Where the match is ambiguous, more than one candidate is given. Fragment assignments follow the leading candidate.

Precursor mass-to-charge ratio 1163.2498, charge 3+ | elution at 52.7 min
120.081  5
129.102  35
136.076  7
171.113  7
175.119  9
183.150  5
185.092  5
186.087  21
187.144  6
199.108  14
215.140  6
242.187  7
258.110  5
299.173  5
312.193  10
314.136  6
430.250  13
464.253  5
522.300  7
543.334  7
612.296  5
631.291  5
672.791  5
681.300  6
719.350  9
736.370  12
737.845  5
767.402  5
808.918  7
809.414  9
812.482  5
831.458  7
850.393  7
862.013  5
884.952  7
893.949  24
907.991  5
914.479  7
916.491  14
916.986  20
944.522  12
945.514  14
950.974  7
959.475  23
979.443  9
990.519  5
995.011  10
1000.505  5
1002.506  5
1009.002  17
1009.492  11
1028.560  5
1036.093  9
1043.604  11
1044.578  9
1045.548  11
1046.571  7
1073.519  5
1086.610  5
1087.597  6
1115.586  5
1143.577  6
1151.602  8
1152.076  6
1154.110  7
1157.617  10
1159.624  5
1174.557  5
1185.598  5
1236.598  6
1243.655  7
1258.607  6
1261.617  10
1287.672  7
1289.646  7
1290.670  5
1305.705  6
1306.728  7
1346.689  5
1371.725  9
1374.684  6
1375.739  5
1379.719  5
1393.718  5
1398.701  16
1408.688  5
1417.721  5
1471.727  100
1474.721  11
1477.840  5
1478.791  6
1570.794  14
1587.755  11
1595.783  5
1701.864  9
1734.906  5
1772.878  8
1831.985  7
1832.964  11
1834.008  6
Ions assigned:
  175.12 y1 +R
  767.40 y7
  914.48 y8 +F
  1174.56 y10 +EM
  1374.68 y12 +LS
  1471.73 y13 +P
  736.37 y13^2
  1570.79 y14 +V
  1701.86 y15 +M
  1772.88 y16 +A
  950.97 y17^2 +K
  1115.59 y20^2 +CIL
  1243.66 y23^2 +ANA
  186.09 b2 +GQ
  299.17 b3 +I
  631.29 b6 +SNM
  1073.52 b10
  1258.61 b12 +NA
  681.30 b13^2 +C
  737.85 b14^2 +I
  1587.76 b15 +L
  893.95 b17^2 +KA
  959.48 b18^2 +M
  1009.00 b19^2 +V
  672.79 b13-NH3^2
  884.95 b17-H2O^2
  1000.51 b19-NH3^2
  430.25 int(KAMV)
  120.08 immonium F
  136.08 immonium Y
Likeliest peptide: GQISNMENKANACILKAMVPLSEMFGYSTAIR
How sure: 99%
Elemental formula: C150H247N41O46S4; Monoisotopic mass: 3486.7132 Da; Precursor error: +4.1 ppm; Bonds covered: 18 of 31; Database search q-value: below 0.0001; Protein match: Elongation factor G (fusA, B2UMU2); Position in protein: 651-682; Species: Akkermansia muciniphila; Neutral mass: 3486.728 Da; Order not fixed by the main ion series: G1-Q2, S4-M6, E7-K9, N11-A12, L21-S22, E23-M24, G26-I31

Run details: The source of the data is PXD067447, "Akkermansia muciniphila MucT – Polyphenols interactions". The sample analysed here came from Akkermansia muciniphila ATCC BAA-835. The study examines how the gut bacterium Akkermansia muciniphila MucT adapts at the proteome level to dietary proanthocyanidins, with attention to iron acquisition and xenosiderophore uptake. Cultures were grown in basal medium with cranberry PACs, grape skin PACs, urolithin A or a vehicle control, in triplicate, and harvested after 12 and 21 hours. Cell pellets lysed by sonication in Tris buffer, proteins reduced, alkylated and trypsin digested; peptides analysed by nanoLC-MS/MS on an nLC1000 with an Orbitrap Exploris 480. Experimental condition: strain: MucT (ATCC BAA-835); material: cells; medium: basal medium; treatment: vehicle control; time: 12 h. Protease for the digest: trypsin. Fragmentation was carried out by HCD, with Orbitrap Exploris 480 as the instrument.